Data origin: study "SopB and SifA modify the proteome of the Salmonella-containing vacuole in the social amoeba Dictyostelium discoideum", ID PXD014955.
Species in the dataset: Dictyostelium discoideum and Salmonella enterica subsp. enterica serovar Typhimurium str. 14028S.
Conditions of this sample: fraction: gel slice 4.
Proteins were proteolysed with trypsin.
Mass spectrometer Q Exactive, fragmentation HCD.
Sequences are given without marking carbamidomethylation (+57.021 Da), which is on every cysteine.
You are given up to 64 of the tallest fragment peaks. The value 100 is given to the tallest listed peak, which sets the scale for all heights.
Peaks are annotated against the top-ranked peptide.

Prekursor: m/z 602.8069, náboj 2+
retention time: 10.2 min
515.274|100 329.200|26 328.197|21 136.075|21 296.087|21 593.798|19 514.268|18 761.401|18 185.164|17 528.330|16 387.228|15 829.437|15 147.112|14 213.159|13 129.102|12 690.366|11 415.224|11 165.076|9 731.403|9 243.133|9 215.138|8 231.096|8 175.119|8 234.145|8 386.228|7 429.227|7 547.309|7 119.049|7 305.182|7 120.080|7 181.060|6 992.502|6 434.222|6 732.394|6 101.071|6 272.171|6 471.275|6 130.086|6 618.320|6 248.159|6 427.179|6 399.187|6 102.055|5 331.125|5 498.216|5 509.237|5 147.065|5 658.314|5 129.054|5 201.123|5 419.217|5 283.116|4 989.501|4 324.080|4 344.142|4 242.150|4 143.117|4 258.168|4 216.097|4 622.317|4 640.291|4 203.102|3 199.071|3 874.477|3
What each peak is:
147.112 y1
234.145 y2
305.182 y3
434.222 y4
547.309 y5
690.366 y6
761.401 y7
874.477 y8
989.501 y9
216.097 b2
331.125 b3
129.102 y1-H2O
130.086 y1-NH3
429.227 y8-NH3++
199.071 b2-NH3
427.179 b4-NH3
498.216 b5-NH3
640.291 b6-H2O
101.071 a1
593.798 precursor-H2O++
102.055 immonium E
Best match: QSDLAE(me)IEASK (prob. 90%)
Modified residues: methylation on E6 | Intensity explained: 25% | Backbone bonds with an ion: 9 of 10 | Species: Dictyostelium discoideum | Observed mass: 1203.599 Da | Order not shown by the fragments: Q1-S2